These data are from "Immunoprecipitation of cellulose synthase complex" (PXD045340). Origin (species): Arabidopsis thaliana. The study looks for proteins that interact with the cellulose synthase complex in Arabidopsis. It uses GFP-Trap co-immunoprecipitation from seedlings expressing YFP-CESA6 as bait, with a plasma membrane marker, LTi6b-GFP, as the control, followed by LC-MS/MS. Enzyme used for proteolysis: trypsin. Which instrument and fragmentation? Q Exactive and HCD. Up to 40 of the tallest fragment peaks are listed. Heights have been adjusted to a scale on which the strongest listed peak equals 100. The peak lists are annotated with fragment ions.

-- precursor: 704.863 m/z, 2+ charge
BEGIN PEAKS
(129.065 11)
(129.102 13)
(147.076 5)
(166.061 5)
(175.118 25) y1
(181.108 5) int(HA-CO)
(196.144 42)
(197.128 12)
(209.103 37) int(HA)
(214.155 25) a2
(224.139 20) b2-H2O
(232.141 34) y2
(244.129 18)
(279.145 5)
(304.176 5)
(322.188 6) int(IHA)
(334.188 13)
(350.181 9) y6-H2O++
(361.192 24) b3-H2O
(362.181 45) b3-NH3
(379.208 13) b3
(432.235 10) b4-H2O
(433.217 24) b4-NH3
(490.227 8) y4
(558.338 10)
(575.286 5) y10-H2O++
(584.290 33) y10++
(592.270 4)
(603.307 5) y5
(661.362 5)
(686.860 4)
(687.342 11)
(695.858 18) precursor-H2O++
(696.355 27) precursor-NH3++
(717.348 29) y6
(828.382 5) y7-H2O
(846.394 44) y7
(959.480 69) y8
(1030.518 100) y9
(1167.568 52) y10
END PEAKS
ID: QIHALENIEEGR, 99%
PTMs: none; Elemental formula: C59H97N19O21; Calculated monoisotopic mass: 1407.7106 Da; Intensity explained: 81%; Neutral mass: 1407.711 Da; Order taken from the database: Q1-I2